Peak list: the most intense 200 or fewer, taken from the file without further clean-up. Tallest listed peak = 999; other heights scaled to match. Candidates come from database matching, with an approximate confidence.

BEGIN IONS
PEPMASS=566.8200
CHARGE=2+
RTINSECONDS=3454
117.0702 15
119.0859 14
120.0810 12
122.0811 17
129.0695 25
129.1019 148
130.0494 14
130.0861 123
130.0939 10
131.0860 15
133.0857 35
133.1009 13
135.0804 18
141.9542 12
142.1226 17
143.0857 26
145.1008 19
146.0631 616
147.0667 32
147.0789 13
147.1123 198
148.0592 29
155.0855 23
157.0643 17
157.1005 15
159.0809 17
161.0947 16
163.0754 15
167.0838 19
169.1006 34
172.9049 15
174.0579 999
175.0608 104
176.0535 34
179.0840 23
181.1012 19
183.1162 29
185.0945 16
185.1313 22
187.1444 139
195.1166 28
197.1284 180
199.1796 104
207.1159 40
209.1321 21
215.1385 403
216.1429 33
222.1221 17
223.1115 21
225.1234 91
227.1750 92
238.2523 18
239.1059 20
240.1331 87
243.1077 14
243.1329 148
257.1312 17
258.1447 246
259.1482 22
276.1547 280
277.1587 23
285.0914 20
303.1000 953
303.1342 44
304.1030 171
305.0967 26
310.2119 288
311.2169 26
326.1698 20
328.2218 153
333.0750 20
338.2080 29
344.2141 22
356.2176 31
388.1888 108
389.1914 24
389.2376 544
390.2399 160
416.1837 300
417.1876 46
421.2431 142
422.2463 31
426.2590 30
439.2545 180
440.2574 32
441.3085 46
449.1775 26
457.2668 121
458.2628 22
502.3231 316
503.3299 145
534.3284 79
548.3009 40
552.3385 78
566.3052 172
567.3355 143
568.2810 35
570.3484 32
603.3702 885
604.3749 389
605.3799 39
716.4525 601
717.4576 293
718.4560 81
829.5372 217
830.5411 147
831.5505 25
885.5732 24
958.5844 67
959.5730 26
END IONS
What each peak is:
147.1123  y1 +K
276.1547  y2 +E
389.2376  y3 +L
502.3231  y4 +I
603.3702  y5 +T
716.4525  y6 +I
829.5372  y7 +L
958.5844  y8 +E
129.1019  y1-18
130.0861  y1-17
258.1447  y2-18
310.2119  internal-LIT-18
328.2218  internal-LIT
338.2080  internal-ELI-18
356.2176  internal-ELI
441.3085  internal-LITI
457.2668  internal-ELIT
259.1482  y2-18 13C
277.1587  y2 13C
311.2169  internal-LIT-18 13C
390.2399  y3 13C
503.3299  y4 13C
604.3749  y5 13C
605.3799  y5 13C2
717.4576  y6 13C
718.4560  y6 13C2
830.5411  y7 13C
831.5505  y7 13C2
Assignment: [Carbamyl]-MELITILEK
Assignment confidence: 90%
Mods: carbamylation on the N-terminus; Molecular formula: C50H89N11O16S; Calculated mass: 1131.6209 Da; Error: +4.0 ppm; From protein: Importin subunit beta-1 (KPNB1, Q14974); Residues: 1-9; Protein's organism: Homo sapiens; Residues the ladder does not order: none

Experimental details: Sample source (organism): Homo sapiens. enzyme=trypsin. Peptide fragmentation: HCD.